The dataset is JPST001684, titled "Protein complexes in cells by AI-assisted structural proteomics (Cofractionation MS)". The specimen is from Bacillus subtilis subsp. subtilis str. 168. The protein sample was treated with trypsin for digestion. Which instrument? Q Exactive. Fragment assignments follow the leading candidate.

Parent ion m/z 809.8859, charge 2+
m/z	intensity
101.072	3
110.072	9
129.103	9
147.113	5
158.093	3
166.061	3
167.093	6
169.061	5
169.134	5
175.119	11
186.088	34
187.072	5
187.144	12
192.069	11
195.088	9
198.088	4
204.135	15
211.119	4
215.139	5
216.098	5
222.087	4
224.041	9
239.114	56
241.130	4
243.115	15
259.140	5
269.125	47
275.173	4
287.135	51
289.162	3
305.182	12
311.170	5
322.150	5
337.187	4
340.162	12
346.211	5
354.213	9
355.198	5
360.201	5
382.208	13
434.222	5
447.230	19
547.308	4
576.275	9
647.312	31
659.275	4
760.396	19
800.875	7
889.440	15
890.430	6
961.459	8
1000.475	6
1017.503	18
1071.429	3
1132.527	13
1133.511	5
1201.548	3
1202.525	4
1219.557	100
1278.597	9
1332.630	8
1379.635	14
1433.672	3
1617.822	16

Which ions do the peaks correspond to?
m/z 175.119: y1+ +R
m/z 289.162: y2+ +N
m/z 360.201: y3+ +A
m/z 447.230: y4+ +S
m/z 576.275: y5+ +E
m/z 647.312: y6+ +A
m/z 760.396: y7+ +I
m/z 889.440: y8+ +E
m/z 1017.503: y9+ +Q
m/z 1132.527: y10+ +D
m/z 1219.557: y11+ +S
m/z 1332.630: y12+ +I
m/z 1433.672: y13+ +T
m/z 186.088: b2+ +AN
m/z 287.135: b3+ +T
m/z 1000.475: y9-NH3+
m/z 1201.548: y11-H2O+
m/z 1202.525: y11-NH3+
m/z 169.061: b2-NH3+
m/z 269.125: b3-H2O+
m/z 382.208: b4-H2O+
m/z 158.093: a2+
m/z 259.140: a3+
m/z 800.875: precursor-H2O++
m/z 187.144: int TI-CO
m/z 198.088: int NT-H2O
m/z 215.139: int TI
m/z 216.098: int NT
m/z 101.072: imm Q

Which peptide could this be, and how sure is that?
ANTISDQEIAESANR
How sure: 99%